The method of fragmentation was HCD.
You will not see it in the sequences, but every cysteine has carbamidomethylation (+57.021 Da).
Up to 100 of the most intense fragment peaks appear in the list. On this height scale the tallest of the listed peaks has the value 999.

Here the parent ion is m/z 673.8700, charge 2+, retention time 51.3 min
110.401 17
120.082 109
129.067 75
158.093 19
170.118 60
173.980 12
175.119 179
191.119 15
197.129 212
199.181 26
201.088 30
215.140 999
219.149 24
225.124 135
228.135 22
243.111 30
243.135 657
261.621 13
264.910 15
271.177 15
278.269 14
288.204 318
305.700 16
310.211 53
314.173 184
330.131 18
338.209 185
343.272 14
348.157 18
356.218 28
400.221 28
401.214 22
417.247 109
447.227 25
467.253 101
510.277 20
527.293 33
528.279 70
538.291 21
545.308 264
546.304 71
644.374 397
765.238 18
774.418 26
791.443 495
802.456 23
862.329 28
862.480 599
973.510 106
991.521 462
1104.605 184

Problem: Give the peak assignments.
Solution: y1 at 175.119; y2 at 288.204; y3 at 417.247; y4 at 545.308; y5 at 644.374; y6 at 791.443; y7 at 862.480; y8 at 991.521; y9 at 1104.605; b2 at 243.135; b3 at 356.218; y1-NH3 at 158.093; y2-NH3 at 271.177; y3-NH3 at 400.221; y4-H2O at 527.293; y4-NH3 at 528.279; y6-NH3 at 774.418; y8-H2O at 973.510; b2-H2O at 225.124; b3-H2O at 338.209; b4-H2O at 467.253; b5-H2O at 538.291; a2 at 215.140; EA internal at 201.088; VQ internal at 228.135; IEA internal at 314.173; EAF internal at 348.157; EAFV internal at 447.227; Imm-F at 120.082

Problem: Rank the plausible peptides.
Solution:
- EIIEAFVQELR - 99%

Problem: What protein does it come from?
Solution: Vasodilator-stimulated phosphoprotein (VASP, P50552), residues 365 to 375.

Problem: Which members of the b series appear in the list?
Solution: b2 and b3.